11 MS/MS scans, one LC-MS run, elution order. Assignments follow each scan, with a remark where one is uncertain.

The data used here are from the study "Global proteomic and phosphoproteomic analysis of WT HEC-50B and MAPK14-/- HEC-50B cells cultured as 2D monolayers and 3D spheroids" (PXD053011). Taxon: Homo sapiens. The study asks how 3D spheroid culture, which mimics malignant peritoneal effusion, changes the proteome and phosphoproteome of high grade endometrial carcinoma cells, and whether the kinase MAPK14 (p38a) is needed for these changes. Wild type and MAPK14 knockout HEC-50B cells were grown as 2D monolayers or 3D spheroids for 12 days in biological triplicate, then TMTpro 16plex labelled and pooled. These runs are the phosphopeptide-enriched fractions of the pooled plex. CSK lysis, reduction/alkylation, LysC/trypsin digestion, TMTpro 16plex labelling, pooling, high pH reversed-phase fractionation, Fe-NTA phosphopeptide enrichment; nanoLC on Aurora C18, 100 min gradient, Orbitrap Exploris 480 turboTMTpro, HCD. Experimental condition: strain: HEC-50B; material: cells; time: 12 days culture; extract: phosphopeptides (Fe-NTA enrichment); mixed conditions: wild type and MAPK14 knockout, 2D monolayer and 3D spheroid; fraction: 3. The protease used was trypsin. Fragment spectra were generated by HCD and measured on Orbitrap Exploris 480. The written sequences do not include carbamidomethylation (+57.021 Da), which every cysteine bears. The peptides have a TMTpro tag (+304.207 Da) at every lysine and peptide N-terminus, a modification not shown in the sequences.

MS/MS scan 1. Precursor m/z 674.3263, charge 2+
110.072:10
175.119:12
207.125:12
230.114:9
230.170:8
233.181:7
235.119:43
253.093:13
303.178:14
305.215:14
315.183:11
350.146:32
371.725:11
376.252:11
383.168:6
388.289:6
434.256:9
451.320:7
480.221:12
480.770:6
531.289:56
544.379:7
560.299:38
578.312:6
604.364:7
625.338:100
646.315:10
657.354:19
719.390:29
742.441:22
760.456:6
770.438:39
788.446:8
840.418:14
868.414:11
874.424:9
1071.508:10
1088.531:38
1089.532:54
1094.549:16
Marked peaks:
175.119 y1 +R
376.252 b1 +A
604.364 b3 +VE
719.390 b4 +D
531.289 y5-H3PO4
646.315 y6-H3PO4
874.424 y8-H3PO4
625.338 prec-H3PO4(2+)
305.215 whole tag
Sequence: AVEDIS[+79.9663]SSR (outside chance) or AVEDISS[+79.9663]SR (outside chance) or AVEDISSS[+79.9663]R (outside chance)
Same sequence; the site is what is uncertain.

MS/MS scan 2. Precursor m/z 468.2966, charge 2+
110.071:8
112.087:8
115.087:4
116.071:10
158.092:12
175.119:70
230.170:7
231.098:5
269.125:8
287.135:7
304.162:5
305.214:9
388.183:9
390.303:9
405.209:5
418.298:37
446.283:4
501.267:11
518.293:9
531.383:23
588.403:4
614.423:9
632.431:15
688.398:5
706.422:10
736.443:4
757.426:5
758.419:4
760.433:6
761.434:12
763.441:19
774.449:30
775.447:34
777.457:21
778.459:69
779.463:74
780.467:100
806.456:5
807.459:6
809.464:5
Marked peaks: no ion series assigned
Sequence: unidentified

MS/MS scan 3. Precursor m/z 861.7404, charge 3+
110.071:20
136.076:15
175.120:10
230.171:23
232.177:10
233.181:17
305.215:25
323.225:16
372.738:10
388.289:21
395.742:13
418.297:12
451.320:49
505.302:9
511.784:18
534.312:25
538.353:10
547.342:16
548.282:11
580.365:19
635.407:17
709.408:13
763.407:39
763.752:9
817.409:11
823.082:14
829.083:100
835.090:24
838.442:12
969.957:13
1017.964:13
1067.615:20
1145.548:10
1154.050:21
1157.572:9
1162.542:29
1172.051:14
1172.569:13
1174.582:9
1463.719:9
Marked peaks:
451.320 y1 +K
580.365 y2 +E
709.408 y3 +E
838.442 y4 +E
1145.548 y7 +GSY
418.297 b1 +L
547.342 b2 +E
395.742 b4(2+) +SR
969.957 y15-H3PO4(2+)
511.784 b6-H3PO4(2+)
1017.964 b16-H3PO4(2+)
829.083 prec-H3PO4(3+)
136.076 immonium Y
305.215 whole tag
Sequence: LESRYS[+79.9663]SSSGGSYEEEK (favoured)

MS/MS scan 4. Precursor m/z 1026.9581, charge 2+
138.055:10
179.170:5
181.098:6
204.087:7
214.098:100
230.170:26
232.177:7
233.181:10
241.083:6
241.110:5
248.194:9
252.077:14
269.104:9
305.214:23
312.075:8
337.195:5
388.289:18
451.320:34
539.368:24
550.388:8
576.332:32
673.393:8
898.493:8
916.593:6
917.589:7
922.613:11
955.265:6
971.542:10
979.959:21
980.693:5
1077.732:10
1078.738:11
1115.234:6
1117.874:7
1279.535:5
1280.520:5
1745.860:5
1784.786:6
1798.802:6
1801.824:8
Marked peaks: no ion series assigned
Sequence: unassigned

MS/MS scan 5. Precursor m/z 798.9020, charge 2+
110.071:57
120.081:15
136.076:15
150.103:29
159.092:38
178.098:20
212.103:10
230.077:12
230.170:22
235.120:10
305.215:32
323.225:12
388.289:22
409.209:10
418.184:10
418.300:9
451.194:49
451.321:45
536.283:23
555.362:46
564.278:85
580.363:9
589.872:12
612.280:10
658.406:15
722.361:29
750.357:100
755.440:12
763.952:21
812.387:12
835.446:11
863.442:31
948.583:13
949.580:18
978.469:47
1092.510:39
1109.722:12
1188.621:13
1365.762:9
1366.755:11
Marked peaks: no ion series assigned
Sequence: unidentified

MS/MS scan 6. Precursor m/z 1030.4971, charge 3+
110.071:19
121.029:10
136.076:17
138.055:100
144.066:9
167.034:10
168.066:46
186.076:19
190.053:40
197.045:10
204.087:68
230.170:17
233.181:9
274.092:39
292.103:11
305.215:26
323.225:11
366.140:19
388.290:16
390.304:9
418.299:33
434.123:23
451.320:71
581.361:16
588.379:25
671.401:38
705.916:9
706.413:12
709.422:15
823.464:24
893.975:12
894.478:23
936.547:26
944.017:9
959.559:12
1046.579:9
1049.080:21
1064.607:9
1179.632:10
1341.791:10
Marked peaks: no ion series assigned
Sequence: unknown

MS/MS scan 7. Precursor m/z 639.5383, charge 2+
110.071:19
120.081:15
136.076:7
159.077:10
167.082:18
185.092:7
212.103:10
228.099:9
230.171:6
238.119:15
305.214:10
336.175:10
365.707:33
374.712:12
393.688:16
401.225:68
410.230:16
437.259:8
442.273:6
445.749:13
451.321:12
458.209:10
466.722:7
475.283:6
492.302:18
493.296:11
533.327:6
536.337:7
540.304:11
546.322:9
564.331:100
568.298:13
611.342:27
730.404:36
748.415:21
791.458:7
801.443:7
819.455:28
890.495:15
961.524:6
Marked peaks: no ion series assigned
Sequence: unidentified

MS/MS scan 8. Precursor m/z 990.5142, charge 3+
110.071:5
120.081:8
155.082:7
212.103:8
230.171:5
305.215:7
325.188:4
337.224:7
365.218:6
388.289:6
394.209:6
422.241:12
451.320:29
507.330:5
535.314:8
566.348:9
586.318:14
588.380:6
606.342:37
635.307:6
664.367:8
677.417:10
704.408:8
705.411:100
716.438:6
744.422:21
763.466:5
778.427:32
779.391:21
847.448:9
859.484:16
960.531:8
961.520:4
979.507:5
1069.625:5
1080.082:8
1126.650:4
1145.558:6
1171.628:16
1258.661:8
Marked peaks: no ion series assigned
Sequence: none found

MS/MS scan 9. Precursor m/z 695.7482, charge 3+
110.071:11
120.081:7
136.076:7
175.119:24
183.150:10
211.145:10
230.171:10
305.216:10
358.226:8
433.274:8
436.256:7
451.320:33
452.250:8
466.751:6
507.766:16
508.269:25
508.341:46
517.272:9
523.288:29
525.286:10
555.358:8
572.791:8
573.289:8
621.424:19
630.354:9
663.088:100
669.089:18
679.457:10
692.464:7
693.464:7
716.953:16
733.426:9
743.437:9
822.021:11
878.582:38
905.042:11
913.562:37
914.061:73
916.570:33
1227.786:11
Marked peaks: no ion series assigned
Sequence: not identified

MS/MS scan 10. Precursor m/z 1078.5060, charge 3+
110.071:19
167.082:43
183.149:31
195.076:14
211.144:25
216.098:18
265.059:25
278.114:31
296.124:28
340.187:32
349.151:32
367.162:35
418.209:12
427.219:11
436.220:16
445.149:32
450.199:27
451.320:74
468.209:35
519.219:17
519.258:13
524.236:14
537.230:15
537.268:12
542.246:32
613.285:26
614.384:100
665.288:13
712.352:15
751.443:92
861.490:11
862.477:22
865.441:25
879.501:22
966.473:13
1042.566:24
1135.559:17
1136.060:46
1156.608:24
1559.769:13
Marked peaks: no ion series assigned
Sequence: none found

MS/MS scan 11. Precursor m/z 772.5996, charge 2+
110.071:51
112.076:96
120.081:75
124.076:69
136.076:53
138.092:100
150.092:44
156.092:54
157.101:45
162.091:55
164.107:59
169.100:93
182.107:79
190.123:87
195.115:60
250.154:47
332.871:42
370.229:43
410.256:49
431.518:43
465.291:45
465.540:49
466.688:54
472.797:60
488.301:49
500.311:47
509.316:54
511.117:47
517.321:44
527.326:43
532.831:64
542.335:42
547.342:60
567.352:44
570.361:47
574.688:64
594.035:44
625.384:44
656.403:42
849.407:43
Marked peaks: no ion series assigned
Sequence: unidentified